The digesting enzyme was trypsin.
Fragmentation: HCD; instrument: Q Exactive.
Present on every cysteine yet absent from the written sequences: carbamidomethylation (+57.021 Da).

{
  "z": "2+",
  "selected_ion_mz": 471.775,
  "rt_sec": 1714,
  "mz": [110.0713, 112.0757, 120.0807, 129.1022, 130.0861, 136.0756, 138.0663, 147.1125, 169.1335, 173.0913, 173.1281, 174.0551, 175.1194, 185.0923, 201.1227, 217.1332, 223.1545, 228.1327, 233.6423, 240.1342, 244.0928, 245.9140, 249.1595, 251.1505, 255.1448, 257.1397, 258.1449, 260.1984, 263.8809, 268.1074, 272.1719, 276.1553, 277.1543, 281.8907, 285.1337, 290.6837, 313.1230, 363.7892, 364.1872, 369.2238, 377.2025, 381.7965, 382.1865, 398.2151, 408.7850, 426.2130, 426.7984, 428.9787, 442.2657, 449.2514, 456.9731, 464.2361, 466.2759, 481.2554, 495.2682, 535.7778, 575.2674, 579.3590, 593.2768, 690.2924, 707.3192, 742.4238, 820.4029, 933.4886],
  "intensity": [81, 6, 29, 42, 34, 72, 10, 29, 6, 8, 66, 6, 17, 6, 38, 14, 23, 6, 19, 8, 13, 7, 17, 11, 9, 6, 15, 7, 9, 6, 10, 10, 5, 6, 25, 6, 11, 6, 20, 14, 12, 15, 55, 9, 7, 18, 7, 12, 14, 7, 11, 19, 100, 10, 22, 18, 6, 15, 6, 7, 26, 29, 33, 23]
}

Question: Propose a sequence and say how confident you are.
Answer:
- SIYLPPPR (99%)

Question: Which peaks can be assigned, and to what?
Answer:
imm Y	136.0756
a2	173.1281
y1	175.1194
b2	201.1227
y4++	233.6423
y2-NH3	255.1448
y2	272.1719
b3	364.1872
y3	369.2238
y4-NH3	449.2514
y4	466.2759
y5	579.3590
y6	742.4238

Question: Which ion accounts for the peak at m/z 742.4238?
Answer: The annotation at m/z 742.4238 is y6, which stands for the last 6 residues (YLPPPR), charge 1+.

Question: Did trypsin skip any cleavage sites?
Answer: No site was missed.

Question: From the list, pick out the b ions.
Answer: b2 and b3.

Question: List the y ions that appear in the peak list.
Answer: y1, y2, y3, y4, y5 and y6.